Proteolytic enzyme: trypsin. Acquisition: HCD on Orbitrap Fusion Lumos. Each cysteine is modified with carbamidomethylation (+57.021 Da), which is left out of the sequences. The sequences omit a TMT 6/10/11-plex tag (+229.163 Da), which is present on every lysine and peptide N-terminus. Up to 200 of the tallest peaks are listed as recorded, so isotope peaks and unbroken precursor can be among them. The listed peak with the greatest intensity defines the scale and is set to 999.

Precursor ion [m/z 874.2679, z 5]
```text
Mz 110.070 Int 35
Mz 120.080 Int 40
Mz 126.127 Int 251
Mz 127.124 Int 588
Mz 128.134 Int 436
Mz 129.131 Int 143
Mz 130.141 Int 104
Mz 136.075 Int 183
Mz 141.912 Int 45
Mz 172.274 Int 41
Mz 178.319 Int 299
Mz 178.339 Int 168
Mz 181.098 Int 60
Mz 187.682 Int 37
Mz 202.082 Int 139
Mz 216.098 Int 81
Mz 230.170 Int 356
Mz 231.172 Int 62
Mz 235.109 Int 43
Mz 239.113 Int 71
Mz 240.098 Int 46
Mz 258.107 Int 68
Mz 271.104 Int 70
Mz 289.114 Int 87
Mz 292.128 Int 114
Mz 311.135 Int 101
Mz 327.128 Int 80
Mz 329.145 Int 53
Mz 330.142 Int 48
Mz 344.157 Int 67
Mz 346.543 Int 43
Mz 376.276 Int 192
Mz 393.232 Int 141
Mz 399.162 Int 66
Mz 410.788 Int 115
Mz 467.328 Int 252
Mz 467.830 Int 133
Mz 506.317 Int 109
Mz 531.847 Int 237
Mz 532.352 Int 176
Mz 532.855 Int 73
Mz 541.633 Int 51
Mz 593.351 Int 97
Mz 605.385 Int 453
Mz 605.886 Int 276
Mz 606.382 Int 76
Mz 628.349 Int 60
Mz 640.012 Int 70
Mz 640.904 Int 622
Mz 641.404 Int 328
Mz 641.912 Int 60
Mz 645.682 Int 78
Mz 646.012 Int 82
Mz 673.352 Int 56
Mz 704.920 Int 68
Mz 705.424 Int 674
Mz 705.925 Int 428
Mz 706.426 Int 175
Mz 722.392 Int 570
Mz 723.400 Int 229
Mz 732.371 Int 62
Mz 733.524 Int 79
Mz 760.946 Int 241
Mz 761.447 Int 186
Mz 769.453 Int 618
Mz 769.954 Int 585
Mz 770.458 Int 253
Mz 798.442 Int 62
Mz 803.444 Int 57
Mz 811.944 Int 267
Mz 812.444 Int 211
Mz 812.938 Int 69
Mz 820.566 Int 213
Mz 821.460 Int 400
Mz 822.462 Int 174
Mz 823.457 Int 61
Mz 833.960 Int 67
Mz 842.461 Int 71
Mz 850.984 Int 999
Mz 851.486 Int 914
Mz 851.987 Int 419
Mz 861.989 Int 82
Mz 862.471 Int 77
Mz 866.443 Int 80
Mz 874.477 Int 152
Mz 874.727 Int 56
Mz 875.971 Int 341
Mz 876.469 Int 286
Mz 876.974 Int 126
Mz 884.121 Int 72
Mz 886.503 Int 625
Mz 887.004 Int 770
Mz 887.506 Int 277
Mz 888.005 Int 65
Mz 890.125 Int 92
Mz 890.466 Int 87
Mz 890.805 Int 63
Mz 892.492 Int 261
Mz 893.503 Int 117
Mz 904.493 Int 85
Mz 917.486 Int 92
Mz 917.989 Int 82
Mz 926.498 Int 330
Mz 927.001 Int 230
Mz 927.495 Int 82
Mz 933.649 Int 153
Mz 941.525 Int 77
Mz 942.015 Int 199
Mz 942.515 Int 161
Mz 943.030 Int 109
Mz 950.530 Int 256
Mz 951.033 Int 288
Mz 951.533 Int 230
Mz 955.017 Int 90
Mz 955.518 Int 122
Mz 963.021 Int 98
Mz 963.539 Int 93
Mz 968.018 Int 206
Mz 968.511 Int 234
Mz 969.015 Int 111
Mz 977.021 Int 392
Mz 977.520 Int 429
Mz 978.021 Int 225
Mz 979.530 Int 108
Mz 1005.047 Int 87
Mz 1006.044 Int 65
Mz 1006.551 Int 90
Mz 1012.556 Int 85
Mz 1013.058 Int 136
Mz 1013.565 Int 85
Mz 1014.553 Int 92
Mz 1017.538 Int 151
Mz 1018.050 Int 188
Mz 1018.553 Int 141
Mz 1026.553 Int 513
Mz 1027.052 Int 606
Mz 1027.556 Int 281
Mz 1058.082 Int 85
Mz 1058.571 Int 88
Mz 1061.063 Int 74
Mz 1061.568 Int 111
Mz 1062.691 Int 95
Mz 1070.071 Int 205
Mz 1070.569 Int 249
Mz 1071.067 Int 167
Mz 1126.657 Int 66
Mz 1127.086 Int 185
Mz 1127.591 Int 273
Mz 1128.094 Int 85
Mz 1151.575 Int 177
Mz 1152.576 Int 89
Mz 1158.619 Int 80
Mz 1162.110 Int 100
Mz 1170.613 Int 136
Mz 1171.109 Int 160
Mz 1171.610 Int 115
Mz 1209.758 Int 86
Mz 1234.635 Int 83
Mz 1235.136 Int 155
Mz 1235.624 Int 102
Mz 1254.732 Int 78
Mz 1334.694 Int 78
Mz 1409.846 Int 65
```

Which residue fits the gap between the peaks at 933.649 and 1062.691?
The gap comes to 129.042. The residue that fits is glutamate (E), residue mass 129.043.

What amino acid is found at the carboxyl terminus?
Lysine, K.

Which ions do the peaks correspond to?
376.276 (y1 +K), 820.566 (y3 +SK), 410.788 (y3²⁺), 933.649 (y4 +I), 467.328 (y4²⁺), 1062.691 (y5 +E), 531.847 (y5²⁺), 1209.758 (y6 +F), 605.385 (y6²⁺), 640.904 (y7²⁺ +A), 1409.846 (y8 +E), 705.424 (y8²⁺), 769.453 (y9²⁺ +Q), 850.984 (y10²⁺ +Y), 886.503 (y11²⁺ +A), 950.530 (y12²⁺ +Q), 1014.553 (y13²⁺ +Q), 1058.082 (y14²⁺ +S), 1158.619 (y16²⁺ +SN), 393.232 (b1 +Y), 506.317 (b2 +L), 593.351 (b3 +S), 722.392 (b4 +E), 821.460 (b5 +V), 892.492 (b6 +A), 979.530 (b7 +S), 1151.575 (b9 +GD), 811.944 (b11²⁺ +NK), 875.971 (b12²⁺ +Q), 926.498 (b13²⁺ +T), 977.021 (b14²⁺ +T), 1026.553 (b15²⁺ +V), 1070.071 (b16²⁺ +S), 1127.086 (b17²⁺ +N), 1170.613 (b18²⁺ +S), 1234.635 (b19²⁺ +Q), 760.946 (y9-NH3²⁺), 941.525 (y12-H2O²⁺), 942.015 (y12-NH3²⁺), 803.444 (b5-H2O), 917.486 (b13-H2O²⁺), 968.018 (b14-H2O²⁺), 1017.538 (b15-H2O²⁺), 1061.063 (b16-H2O²⁺), 951.533 (a7), 202.082 (internal SN), 216.098 (internal SQ), 235.109 (internal AY), 240.098 (internal QE-H2O), 258.107 (internal QE), 271.104 (internal SNS-H2O), 289.114 (internal SNS), 292.128 (internal YQ), 311.135 (internal QEA-H2O), 329.145 (internal QEA), 330.142 (internal NSQ), 344.157 (internal SQQ), 120.080 (Imm-F), 136.075 (Imm-Y), 230.170 (tag ion), 126.127 (tag reporter), 127.124 (tag reporter), 128.134 (tag reporter), 129.131 (tag reporter), 130.141 (tag reporter), 231.172 (tag ion+i), 467.830 (y4²⁺+i), 532.352 (y5²⁺+i), 532.855 (y5²⁺+2i), 605.886 (y6²⁺+i), 641.404 (y7²⁺+i), 705.925 (y8²⁺+i), 706.426 (y8²⁺+2i), 723.400 (b4+i), 761.447 (y9-NH3²⁺+i), 769.954 (y9²⁺+i), 770.458 (y9²⁺+2i), 812.444 (b11²⁺+i), 812.938 (b11²⁺+2i), 822.462 (b5+i), 851.486 (y10²⁺+i), 851.987 (y10²⁺+2i), 876.469 (b12²⁺+i), 876.974 (b12²⁺+2i), 887.004 (y11²⁺+i), 887.506 (y11²⁺+2i), 888.005 (y11²⁺+3i), 893.503 (b6+i), 917.989 (b13-H2O²⁺+i), 927.001 (b13²⁺+i), 927.495 (b13²⁺+2i), 942.515 (y12-NH3²⁺+i), 951.033 (y12²⁺+i), 968.511 (b14-H2O²⁺+i), 969.015 (b14-H2O²⁺+2i), 977.520 (b14²⁺+i), 978.021 (b14²⁺+2i), 1027.052 (b15²⁺+i), 1027.556 (b15²⁺+2i), 1061.568 (b16-H2O²⁺+i), 1070.569 (b16²⁺+i), 1071.067 (b16²⁺+2i), 1127.591 (b17²⁺+i), 1128.094 (b17²⁺+2i), 1152.576 (b9+i), 1171.109 (b18²⁺+i), 1171.610 (b18²⁺+2i), 1235.136 (b19²⁺+i)

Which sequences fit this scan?
1. YLSEVASGDNKQTTVSNSQQAYQEAFEISKK (confidence 99%)

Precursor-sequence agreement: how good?
Compared with the calculated m/z (874.2694), the error amounts to -1.7 ppm.

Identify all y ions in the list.
y1, y3, y4, y5, y6, y7, y8, y9, y10, y11, y12, y13, y14 and y16.

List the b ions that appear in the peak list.
b1, b2, b3, b4, b5, b6, b7, b9, b11, b12, b13, b14, b15, b16, b17, b18 and b19.